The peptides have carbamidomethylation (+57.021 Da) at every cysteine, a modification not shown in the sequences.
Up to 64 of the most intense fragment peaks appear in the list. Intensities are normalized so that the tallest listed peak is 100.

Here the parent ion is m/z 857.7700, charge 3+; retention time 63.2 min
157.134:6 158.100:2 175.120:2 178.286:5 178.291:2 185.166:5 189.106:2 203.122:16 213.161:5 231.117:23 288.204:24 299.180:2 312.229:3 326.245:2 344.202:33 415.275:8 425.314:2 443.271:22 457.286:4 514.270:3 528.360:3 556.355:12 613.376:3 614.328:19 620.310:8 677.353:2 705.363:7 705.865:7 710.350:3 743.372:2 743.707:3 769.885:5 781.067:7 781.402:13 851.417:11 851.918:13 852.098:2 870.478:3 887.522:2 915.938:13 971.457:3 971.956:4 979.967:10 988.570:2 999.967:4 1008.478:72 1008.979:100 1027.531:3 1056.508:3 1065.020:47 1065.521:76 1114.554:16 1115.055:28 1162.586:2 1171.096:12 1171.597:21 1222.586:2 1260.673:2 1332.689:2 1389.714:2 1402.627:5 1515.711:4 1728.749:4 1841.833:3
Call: MVLVLGQEYEGLPDAARDPNDLR (prob. 99%)
Mods: none; Bonds covered: 14 of 22; Source protein: Uncharacterized tRNA/rRNA methyltransferase YfiF (yfiF, P0AGJ6); Residues: 292-314; Measured neutral mass: 2570.288 Da
Fragment annotation:
* 175.120 = y1
* 185.166 = int VL-CO
* 203.122 = a2
* 213.161 = int VL
* 231.117 = b2
* 288.204 = y2
* 312.229 = int VLV
* 326.245 = int LVL
* 344.202 = b3
* 415.275 = a4
* 425.314 = int VLVL
* 443.271 = b4
* 514.270 = y9++
* 528.360 = a5
* 556.355 = b5
* 613.376 = b6
* 614.328 = y5
* 620.310 = y11++
* 705.363 = y13++
* 705.865 = y13++ isotope
* 743.372 = y20+++
* 743.707 = y20+++ isotope
* 769.885 = y14++
* 781.067 = y21+++
* 781.402 = y21+++ isotope
* 851.417 = y15++
* 851.918 = y15++ isotope
* 852.098 = p-NH3+++
* 870.478 = b8
* 915.938 = y16++
* 971.457 = y17-NH3++
* 971.956 = y17-NH3++ isotope
* 979.967 = y17++
* 999.967 = y18-NH3++
* 1008.478 = y18++
* 1008.979 = y18++ isotope
* 1027.531 = y9
* 1056.508 = y19-NH3++
* 1065.020 = y19++
* 1065.521 = y19++ isotope
* 1114.554 = y20++
* 1115.055 = y20++ isotope
* 1162.586 = b10
* 1171.096 = y21++
* 1171.597 = y21++ isotope
* 1222.586 = y11-NH3
* 1332.689 = b12

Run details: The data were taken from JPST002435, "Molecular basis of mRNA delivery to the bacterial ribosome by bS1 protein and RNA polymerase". Organism of origin: Escherichia coli. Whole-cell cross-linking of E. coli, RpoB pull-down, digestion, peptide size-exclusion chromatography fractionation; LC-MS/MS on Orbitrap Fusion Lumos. The sample: fraction: peptide SEC fraction 7. The proteins had been digested by trypsin. The fragmentation method was HCD, and the measurements were made on Orbitrap Fusion Lumos.